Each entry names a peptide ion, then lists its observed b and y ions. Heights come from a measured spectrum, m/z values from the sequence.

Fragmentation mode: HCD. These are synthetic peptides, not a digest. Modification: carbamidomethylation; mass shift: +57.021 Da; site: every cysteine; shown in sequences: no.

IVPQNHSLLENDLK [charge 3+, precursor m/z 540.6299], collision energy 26
-----
147.113	100 y1
213.160	1200 b2
260.197	600 y2
489.267	100 y4
591.809	100 y10^2
618.309	200 y5
655.839	100 y11^2
704.365	10000 y12^2
731.393	300 y6
753.899	200 y13^2
931.509	100 y8
1182.611	100 y10
-----

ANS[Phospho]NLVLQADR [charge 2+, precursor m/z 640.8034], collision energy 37
-----
175.119	3501 y1
186.087	1400 b2
290.146	400 y2
351.201	500 y6^2
361.183	2000 y3
489.242	3401 y4
602.326	10000 y5
701.394	8301 y6
814.478	2100 y7
928.521	1300 y8
1095.519	200 y9
-----

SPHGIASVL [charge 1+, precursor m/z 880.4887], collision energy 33
-----
185.092	500 b2
322.151	5801 b3
492.257	6802 b5
563.294	5000 b6
650.326	2600 b7
696.404	10000 y7
749.394	2000 b8
793.457	900 y8
-----

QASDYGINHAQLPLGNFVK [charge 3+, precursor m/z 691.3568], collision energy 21
-----
147.113	405 y1
197.128	135 y3^2
200.103	2297 b2
287.135	270 b3
387.729	5000 y7^2
402.162	270 b4
444.271	946 y8^2
493.720	270 b9^2
529.239	946 b10^2
564.314	811 y5
565.225	135 b5
593.268	540 b11^2
612.348	540 y11^2
649.810	811 b12^2
669.370	3379 y12^2
677.398	405 y6
725.912	1487 y13^2
754.423	10000 y14^2
774.451	8110 y7
835.954	3784 y15^2
887.535	1216 y8
893.468	1621 y16^2
936.984	7974 y17^2
972.502	1081 y18^2
1015.594	676 y9
1086.631	270 y10
-----

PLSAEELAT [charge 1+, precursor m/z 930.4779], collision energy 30
-----
211.144	3301 b2
298.176	5098 b3
369.213	3601 b4
498.256	6201 b5
627.298	10000 b6
740.383	5000 b7
811.420	2000 b8
-----

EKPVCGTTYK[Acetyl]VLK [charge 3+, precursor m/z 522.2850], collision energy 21
-----
147.113	2800 y1
258.145	400 b2
260.197	1600 y2
265.189	400 y4^2
307.652	800 b5^2
336.163	100 b6^2
346.721	2500 y5^2
359.265	1801 y3
386.687	1000 b7^2
397.245	3899 y6^2
437.210	500 b8^2
447.768	1000 y7^2
454.266	600 b4
476.279	400 y8^2
529.371	4700 y4
556.294	2400 y9^2
603.795	700 b10^2
614.297	500 b5
654.355	5000 y11^2
671.318	600 b6
692.434	9502 y5
709.871	500 b12^2
718.403	400 y12^2
772.366	800 b7
793.482	10000 y6
873.413	400 b8
894.529	1200 y7
951.551	3101 y8
1036.477	300 b9
1111.582	100 y9
-----